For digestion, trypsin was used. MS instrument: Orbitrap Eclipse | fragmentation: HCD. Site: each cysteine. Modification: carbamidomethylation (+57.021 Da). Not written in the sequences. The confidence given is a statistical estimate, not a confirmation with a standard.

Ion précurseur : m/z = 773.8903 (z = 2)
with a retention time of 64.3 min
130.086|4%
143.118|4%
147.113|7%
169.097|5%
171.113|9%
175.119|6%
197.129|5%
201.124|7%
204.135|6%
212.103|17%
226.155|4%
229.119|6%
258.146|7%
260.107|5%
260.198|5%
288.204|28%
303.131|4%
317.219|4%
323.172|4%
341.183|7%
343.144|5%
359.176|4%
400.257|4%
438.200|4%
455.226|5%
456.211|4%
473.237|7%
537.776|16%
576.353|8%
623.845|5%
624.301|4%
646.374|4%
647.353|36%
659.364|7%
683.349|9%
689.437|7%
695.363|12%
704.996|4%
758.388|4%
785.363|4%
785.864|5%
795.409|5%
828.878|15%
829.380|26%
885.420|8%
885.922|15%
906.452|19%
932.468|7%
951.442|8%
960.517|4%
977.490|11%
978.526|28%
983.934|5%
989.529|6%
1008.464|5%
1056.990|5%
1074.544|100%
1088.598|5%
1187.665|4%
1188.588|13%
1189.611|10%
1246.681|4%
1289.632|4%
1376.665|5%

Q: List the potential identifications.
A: VASTNPAMQPFDIR, 0.99

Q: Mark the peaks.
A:
ion	m/z
y_9	1074.54
y_5	647.35
y_2	288.20
y_7	906.45
internal-NP	212.10
y_9^2+	537.78
y_10	1188.59
y_8	977.49
b_2	171.11
internal-DI-CO	201.12
b_5	473.24
b_4-H2O	341.18
b_3	258.15
y_1	175.12
internal-DI	229.12
internal-PA	169.10
b_5-H2O	455.23
internal-MQ	260.11
y_12	1376.67
internal-STN	303.13
b_5-NH3	456.21
b_7-NH3	624.30
y_11	1289.63
y_6-NH3	758.39
a_2	143.12
Probable second peptide in the scan: KPGPPVLSSDPNMLSNEEAGHHFEQMLK [z=4] - y_1 147.11, b_2 226.16, y_2 260.20, b_6 576.35, b_7 689.44, y_6 795.41, y_7 932.47, b_10 978.53